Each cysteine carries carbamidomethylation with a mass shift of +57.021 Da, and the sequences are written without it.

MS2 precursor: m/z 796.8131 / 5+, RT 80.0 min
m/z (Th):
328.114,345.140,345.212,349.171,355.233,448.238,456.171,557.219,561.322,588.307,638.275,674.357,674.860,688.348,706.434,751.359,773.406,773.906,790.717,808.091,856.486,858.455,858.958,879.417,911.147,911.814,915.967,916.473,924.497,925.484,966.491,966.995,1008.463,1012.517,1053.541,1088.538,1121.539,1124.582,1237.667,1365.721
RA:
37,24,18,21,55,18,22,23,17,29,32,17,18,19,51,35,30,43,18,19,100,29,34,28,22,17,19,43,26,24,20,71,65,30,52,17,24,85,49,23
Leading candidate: TPLFKQFFKNWRDPDQTDGLGLSYLSSHIANVER
Assignment confidence: tentative, 60%
Close rivals: other - tentative, 40%
Measured neutral mass: 3979.029 Da
Annotation: {"588.307": "y5", "925.484": "y8", "1012.517": "y9", "688.348": "y12^2+", "773.406": "y14^2+", "858.455": "y16^2+", "915.967": "y17^2+", "966.491": "y18^2+", "773.906": "y14^2+ isotope", "858.958": "y16^2+ isotope"}

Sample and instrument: The specimen is from Homo sapiens. The sample: strain: primary adipose-derived stem cells; medium: StemPro E8 serum- and albumin-free medium; time: 24 h preconditioning; method: nanoUPLC C18 reversed phase, Q Exactive Plus, positive mode, label-free. For these spectra the fragmentation method was HCD.